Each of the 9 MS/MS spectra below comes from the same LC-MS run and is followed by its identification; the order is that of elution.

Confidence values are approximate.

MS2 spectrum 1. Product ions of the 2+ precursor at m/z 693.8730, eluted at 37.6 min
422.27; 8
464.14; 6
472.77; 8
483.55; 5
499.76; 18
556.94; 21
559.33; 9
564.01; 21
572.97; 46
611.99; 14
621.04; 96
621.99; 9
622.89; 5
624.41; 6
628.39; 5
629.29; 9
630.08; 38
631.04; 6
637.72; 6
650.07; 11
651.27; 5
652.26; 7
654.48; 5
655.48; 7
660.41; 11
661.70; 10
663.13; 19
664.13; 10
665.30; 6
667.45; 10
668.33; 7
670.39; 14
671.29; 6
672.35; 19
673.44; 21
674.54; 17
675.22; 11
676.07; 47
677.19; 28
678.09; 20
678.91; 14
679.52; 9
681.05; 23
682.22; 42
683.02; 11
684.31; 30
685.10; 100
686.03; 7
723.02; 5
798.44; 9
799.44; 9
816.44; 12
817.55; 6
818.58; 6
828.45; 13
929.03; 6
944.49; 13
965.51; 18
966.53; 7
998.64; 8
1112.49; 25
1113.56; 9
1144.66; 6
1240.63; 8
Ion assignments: 422.27 y3+, 472.77 y7++, 556.94 b9++, 559.33 y4+, 572.97 y9++, 621.04 b10++, 628.39 y10-H2O++, 670.39 y5-H2O+, 685.10 precursor-H2O++, 798.44 y6-H2O+, 799.44 y6-NH3+, 816.44 y6+, 817.55 y6+ M+1, 828.45 b7+, 944.49 y7+, 965.51 b8+, 966.53 b8+ M+1, 1112.49 b9+, 1113.56 b9+ M+1, 1144.66 y9+, 1240.63 b10+
Suggested sequence: LEAEKQEHFKK
Chance of being right: 0.99

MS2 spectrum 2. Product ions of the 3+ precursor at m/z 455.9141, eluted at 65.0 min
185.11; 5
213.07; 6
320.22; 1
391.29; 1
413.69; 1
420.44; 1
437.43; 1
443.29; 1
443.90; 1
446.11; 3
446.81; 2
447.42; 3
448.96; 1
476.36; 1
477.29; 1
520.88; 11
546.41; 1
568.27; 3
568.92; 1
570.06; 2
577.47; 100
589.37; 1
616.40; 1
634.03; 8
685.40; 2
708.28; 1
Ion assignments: 185.11 a2+, 213.07 b2+, 447.42 b8-H2O++, 520.88 y9++, 568.27 y10-H2O++, 577.47 y10++, 634.03 y11++
Suggested sequence: VLISNPTWGNHK
Chance of being right: 0.90

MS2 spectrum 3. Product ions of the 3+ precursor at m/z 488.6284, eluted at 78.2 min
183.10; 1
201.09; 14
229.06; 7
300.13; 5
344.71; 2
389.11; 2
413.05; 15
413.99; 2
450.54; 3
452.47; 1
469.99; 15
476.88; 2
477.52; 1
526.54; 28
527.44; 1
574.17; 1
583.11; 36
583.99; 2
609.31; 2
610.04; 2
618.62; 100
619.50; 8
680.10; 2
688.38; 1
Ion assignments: 201.09 a2+, 229.06 b2+, 300.13 b3+, 450.54 y12+++, 469.99 y8++, 526.54 y9++, 583.11 y10++, 618.62 y11++, 688.38 y6+
Suggested sequence: DLALILHGSQLKR
Chance of being right: 0.90

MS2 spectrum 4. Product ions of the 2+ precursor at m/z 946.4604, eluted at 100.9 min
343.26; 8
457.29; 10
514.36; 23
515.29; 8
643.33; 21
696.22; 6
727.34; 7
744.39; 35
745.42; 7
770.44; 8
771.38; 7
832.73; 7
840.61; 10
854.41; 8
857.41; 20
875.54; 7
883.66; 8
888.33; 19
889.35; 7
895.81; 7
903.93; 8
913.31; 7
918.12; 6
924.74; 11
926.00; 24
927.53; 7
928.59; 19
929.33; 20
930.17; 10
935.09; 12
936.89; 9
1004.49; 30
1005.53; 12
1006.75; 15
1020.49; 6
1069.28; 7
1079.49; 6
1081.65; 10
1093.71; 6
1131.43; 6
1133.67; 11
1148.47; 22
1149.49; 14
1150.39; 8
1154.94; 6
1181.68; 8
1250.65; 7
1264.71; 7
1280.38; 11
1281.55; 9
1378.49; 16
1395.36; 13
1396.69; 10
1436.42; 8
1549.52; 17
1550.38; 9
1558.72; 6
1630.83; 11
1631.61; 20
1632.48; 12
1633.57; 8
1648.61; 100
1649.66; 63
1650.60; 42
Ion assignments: 343.26 y3+, 457.29 y4+, 514.36 y5+, 515.29 y5+ M+1, 643.33 y6+, 727.34 y7-NH3+, 744.39 y7+, 745.42 y7+ M+1, 857.41 y8+, 888.33 b7+, 889.35 b7+ M+1, 1004.49 y9+, 1005.53 y9+ M+1, 1131.43 b9-NH3+, 1133.67 y10+, 1148.47 b9+, 1149.49 b9+ M+1, 1280.38 y11+, 1281.55 y11+ M+1, 1378.49 b11+, 1549.52 b13+, 1550.38 b13+ M+1, 1558.72 y13+, 1630.83 b14-H2O+, 1631.61 b14-NH3+, 1632.48 b14-NH3+ M+1, 1648.61 b14+, 1649.66 b14+ M+1
Suggested sequence: YAVYDFEFITEGNVPK
Chance of being right: 0.99

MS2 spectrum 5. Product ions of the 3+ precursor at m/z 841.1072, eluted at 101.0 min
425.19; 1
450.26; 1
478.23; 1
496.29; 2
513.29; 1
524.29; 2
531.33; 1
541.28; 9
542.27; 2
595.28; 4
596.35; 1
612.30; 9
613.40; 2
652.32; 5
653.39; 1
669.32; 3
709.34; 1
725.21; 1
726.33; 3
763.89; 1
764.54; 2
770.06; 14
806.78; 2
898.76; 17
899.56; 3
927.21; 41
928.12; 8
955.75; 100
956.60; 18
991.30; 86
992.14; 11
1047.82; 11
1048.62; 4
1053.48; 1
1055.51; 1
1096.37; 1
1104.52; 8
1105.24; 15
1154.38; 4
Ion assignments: 524.29 b5-NH3+, 541.28 b5+, 542.27 b5+ M+1, 595.28 b6-NH3+, 596.35 b6-NH3+ M+1, 612.30 b6+, 613.40 b6+ M+1, 652.32 b7-NH3+, 653.39 b7-NH3+ M+1, 669.32 b7+, 726.33 b8+, 770.06 y22+++, 898.76 y16++, 927.21 y17++, 955.75 y18++, 991.30 y19++, 1047.82 y20++, 1104.52 y21++, 1154.38 y22++
Suggested sequence: DVVNLAGGPSYTVELGRFDGLVSR
Chance of being right: 0.90

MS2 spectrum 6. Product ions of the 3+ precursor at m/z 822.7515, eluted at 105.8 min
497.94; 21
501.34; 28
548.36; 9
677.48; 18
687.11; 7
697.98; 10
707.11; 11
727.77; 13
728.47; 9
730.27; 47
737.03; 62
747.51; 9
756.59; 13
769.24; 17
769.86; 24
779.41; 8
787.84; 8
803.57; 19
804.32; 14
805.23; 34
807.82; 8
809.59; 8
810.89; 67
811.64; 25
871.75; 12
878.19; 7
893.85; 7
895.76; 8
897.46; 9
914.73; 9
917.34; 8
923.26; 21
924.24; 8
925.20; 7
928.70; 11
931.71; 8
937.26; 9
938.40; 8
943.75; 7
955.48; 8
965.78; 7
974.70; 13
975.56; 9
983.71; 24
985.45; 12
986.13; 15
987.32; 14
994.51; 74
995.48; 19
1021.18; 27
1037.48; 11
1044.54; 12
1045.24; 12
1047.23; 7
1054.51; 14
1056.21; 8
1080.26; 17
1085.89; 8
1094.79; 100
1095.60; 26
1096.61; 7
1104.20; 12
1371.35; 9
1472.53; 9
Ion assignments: 497.94 y8++, 501.34 y3+, 548.36 y9++, 677.48 b12-H2O++, 697.98 y12-H2O++, 707.11 y12++, 737.03 b13++, 747.51 y13-H2O++, 756.59 y13++, 897.46 y7+, 955.48 b8+, 974.70 b18-H2O++, 983.71 b18++, 985.45 y17-H2O++, 994.51 y8+, 995.48 y8+ M+1, 1021.18 y18-H2O++, 1037.48 b9-NH3+, 1054.51 b9+, 1056.21 b19-H2O++, 1094.79 y19-H2O++, 1095.60 y9+, 1096.61 y9+ M+1
Suggested sequence: IFFANNTFVTSETPSPLVYYR
Chance of being right: 0.90

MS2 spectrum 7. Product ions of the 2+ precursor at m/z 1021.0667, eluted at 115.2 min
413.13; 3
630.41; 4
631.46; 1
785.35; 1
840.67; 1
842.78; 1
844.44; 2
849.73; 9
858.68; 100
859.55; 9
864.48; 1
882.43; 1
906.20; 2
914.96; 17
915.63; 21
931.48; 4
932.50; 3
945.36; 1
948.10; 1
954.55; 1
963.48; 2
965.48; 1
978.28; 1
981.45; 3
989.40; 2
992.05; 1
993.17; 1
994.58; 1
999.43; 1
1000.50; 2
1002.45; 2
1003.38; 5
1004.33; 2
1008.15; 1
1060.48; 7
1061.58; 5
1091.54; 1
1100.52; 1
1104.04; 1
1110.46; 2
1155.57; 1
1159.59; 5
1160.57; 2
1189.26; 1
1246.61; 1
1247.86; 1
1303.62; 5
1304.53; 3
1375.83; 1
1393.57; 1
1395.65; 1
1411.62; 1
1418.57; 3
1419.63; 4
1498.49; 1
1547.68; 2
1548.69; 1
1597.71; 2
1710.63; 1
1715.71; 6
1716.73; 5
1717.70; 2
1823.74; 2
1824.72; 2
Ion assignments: 630.41 y5+, 631.46 y5+ M+1, 844.44 y7+, 849.73 y16-H2O++ or y16-NH3++, 858.68 y16++, 914.96 y17++, 931.48 y8+, 932.50 y8+ M+1, 963.48 b10-H2O+, 981.45 b10+, 1060.48 y9+, 1061.58 y9+ M+1, 1110.46 b11+, 1159.59 y10+, 1160.57 y10+ M+1, 1303.62 y12+, 1304.53 y12+ M+1, 1411.62 b14+, 1418.57 y13+, 1597.71 b15+, 1715.71 y16+, 1716.73 y16+ M+1
Suggested sequence: VILPAEDGSVESTIWLLAK
Chance of being right: 0.99

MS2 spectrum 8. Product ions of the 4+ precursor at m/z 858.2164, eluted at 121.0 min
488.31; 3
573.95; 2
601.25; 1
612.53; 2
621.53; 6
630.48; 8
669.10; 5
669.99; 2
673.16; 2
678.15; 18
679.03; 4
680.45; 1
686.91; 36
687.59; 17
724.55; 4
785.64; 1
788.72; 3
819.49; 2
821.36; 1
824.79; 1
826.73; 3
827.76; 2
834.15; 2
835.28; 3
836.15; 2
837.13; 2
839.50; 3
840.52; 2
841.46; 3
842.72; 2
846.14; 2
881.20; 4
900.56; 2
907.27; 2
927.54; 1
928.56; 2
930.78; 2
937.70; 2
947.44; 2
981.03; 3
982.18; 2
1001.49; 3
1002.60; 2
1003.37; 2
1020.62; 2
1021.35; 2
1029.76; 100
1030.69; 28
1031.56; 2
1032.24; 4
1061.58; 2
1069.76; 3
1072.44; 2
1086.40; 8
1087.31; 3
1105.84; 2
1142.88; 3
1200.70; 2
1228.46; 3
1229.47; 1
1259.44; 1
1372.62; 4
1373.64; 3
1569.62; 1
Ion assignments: 630.48 b12++, 678.15 b13-H2O++, 686.91 y18+++ or b13++, 826.73 b16-H2O++, 881.20 y15++, 1029.76 y18++
Suggested sequence: TFSGNRPSVSLLLPSLNAYNVGQLLAIYEHR
Chance of being right: 0.90

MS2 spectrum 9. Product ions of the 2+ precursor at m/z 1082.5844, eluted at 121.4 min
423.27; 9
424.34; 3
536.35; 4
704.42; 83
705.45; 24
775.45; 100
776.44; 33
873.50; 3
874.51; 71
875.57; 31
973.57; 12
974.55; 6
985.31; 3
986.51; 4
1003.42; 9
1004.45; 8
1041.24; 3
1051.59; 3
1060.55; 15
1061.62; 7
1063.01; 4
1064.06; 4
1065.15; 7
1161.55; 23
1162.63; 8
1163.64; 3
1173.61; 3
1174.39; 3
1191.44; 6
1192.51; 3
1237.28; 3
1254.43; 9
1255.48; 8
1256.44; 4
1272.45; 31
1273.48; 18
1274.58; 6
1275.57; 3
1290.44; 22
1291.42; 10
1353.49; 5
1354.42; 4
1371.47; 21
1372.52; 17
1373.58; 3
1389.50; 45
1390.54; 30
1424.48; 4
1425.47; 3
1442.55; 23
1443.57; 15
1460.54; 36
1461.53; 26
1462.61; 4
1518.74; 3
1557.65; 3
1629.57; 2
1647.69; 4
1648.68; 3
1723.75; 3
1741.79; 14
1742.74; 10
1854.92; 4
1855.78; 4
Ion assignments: 423.27 y3+, 424.34 y3+ M+1, 536.35 y4+, 704.42 y6+, 705.45 y6+ M+1, 775.45 y7+, 776.44 y7+ M+1, 874.51 y8+, 875.57 y8+ M+1, 973.57 y9+, 974.55 y9+ M+1, 985.31 b9-H2O+, 986.51 b9-NH3+, 1003.42 b9+, 1060.55 y10+, 1061.62 y10+ M+1, 1161.55 y11+, 1162.63 y11+ M+1, 1173.61 b11-H2O+, 1191.44 b11+, 1192.51 b11+ M+1, 1272.45 b12-H2O+, 1290.44 b12+, 1291.42 b12+ M+1, 1371.47 b13-H2O+, 1372.52 b13-H2O+ M+1, 1389.50 b13+, 1390.54 b13+ M+1, 1442.55 b14-H2O+, 1443.57 b14-H2O+ M+1, 1460.54 b14+, 1461.53 b14+ M+1, 1518.74 y14+, 1557.65 b15+, 1647.69 y15+, 1648.68 y15+ M+1, 1723.75 b17-H2O+, 1741.79 b17+, 1742.74 b17+ M+1, 1854.92 b18+, 1855.78 b18+ M+1
Suggested sequence: GVFNVEDEITSVVAPAILYK
Chance of being right: 0.99

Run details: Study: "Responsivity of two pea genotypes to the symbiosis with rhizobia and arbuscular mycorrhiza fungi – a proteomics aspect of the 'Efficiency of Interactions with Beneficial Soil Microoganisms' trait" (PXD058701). Sample: Lathyrus oleraceus. Sample details: strain: k-3358 (low responsive); material: root; treatment: non-inoculated control; time: 4 weeks growth; medium: non-sterile soil. Enzyme used for proteolysis: trypsin. Peptides were fragmented with CID and the spectra were recorded on LTQ Orbitrap. Expect fragment mass errors of up to 0.5 m/z.